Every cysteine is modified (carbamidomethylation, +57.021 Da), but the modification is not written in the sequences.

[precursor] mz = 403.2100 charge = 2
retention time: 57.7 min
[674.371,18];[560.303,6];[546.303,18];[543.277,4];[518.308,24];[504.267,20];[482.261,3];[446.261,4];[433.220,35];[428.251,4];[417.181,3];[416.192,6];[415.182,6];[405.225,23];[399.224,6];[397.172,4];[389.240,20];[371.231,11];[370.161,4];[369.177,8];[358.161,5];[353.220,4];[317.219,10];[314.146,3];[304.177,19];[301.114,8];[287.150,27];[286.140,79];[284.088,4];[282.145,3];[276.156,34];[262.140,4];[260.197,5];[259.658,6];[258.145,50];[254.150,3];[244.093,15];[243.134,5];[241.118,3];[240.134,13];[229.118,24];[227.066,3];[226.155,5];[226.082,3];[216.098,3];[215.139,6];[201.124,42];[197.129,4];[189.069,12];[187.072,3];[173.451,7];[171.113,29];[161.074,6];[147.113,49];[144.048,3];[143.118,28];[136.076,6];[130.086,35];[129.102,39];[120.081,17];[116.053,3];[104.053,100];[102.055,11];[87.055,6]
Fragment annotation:
| m/z | ion |
|---|---|
| 102.055 | imm. E |
| 104.053 | imm. M |
| 129.102 | y1-H2O |
| 130.086 | y1-NH3 |
| 147.113 | y1 |
| 161.074 | a2 |
| 189.069 | b2 |
| 258.145 | y2-H2O |
| 276.156 | y2 |
| 286.140 | GID internal |
| 358.161 | DIE internal |
| 371.231 | y3-H2O |
| 389.240 | y3 |
| 399.224 | GIDI internal |
| 417.181 | b4 |
| 504.267 | y4 |
| 674.371 | y6 |
Interpretation: MGIDIEK
Estimated confidence: 99%
Modifications: none
Matched intensity: 52%
From protein: Phosphate/phosphite/phosphonate ABC transporter, periplasmic binding protein (phnD, D5RCG2)
Species: Fusobacterium nucleatum
Measured neutral mass: 804.405 Da
Probable co-eluting peptide: FRELVNEGLK, 3+, precursor 402.23. Ions: y2 260.197, b2 304.177, y3 317.219, b3 433.220, y4 446.261, b4 546.303, y5 560.303

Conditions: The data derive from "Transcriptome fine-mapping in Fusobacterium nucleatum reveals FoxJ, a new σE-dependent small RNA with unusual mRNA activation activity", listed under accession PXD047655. Origin (species): Fusobacterium nucleatum subsp. nucleatum ATCC 23726. Experimental condition: strain: ATCC 23726; material: cells; genome: NZ_CP028109.1. Protease used: trypsin. Acquisition: HCD on Orbitrap Fusion.